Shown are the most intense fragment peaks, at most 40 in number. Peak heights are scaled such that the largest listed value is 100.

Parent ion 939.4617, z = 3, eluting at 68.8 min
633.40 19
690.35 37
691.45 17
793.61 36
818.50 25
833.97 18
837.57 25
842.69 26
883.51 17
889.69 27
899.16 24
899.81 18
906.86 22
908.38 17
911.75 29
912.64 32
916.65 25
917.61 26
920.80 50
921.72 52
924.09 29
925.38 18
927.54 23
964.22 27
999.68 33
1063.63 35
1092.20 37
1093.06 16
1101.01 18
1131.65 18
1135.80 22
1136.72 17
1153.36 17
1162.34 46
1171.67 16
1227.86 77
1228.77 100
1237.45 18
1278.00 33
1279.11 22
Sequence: DTLAM[+15.9949]IASENHVSEAVLEAQGSALTNK isolated at M+1
Confidence: 70%
Close rivals: DTLAM[+15.9949]IASEN[+0.9840]HVSEAVLEAQGSALTNK (confidence 15%)
Deamidation and a 13C precursor both add about 1 Da.
From protein: Serine hydroxymethyltransferase (glyA1, D4GXG2); Location: 26-52; Species: Haloferax volcanii
Annotation for the leading candidate: [(1227.86, "b24²⁺"), (1162.34, "b23-H2O²⁺"), (690.35, "y7"), (1092.20, "b21²⁺"), (793.61, "b15²⁺"), (1063.63, "b20²⁺"), (1278.00, "b25²⁺"), (964.22, "b18²⁺"), (889.69, "y9"), (818.50, "y8"), (1135.80, "b22²⁺"), (633.40, "y6"), (1131.65, "y11"), (833.97, "b16-H2O²⁺"), (899.81, "b17²⁺"), (691.45, "y7 isotope")]

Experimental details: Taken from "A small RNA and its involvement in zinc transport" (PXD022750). Sample species: Haloferax volcanii. Cells lysed by sonication; cytosolic and membrane fractions separated by ultracentrifugation; 20 µg protein by 1D SDS-PAGE, 10 gel slices, in-gel trypsin digestion; C18 nano-LC (EASY-nLC II), 86 min gradient, LTQ Orbitrap Velos Pro, label-free. Sample conditions: strain: H66; genotype: wild type; material: cells; extract: cytosolic fraction; medium: Hv-Ca medium with uracil; time: exponential phase (OD650 0.6-0.74). The protease used was trypsin. These are CID spectra acquired on LTQ Orbitrap Velos. The fragment scans are low resolution (about ±0.5 m/z).